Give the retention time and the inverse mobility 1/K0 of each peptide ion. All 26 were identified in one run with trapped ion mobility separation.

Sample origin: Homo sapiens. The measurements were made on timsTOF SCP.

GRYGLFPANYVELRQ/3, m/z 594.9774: 40.8 min, 1/K0 0.858
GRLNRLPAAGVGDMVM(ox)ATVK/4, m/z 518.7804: 39.3 min, 1/K0 0.832
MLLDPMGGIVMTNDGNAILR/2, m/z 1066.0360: 56.3 min, 1/K0 1.241
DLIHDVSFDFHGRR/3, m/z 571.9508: 37.6 min, 1/K0 0.824
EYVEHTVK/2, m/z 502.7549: 11.6 min, 1/K0 0.858
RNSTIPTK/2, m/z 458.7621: 11.0 min, 1/K0 0.816
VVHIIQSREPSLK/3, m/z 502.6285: 22.0 min, 1/K0 0.792
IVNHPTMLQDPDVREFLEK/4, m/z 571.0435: 40.6 min, 1/K0 0.889
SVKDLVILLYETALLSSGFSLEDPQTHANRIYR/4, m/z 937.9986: 63.7 min, 1/K0 1.127
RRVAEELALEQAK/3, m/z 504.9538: 19.7 min, 1/K0 0.818
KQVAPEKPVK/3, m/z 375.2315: 10.9 min, 1/K0 0.764
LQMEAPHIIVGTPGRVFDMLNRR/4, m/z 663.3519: 47.5 min, 1/K0 0.929
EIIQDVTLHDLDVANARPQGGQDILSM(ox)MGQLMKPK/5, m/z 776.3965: 53.5 min, 1/K0 1.034
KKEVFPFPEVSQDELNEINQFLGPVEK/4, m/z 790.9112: 58.6 min, 1/K0 0.943
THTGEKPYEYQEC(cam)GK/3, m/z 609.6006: 13.6 min, 1/K0 0.839
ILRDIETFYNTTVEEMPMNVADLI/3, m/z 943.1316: 63.0 min, 1/K0 1.045
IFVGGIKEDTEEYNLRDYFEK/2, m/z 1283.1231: 42.2 min, 1/K0 1.397
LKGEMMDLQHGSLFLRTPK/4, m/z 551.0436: 37.2 min, 1/K0 0.840
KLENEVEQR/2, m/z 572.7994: 12.0 min, 1/K0 0.907
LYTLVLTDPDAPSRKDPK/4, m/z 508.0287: 33.3 min, 1/K0 0.786
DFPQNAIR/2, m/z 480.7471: 24.1 min, 1/K0 0.836
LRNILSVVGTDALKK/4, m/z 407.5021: 37.9 min, 1/K0 0.741
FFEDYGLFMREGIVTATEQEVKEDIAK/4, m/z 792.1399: 56.4 min, 1/K0 1.051
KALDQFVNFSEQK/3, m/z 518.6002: 33.6 min, 1/K0 0.784
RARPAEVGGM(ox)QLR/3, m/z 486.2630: 17.5 min, 1/K0 0.814
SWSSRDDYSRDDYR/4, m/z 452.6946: 16.0 min, 1/K0 0.765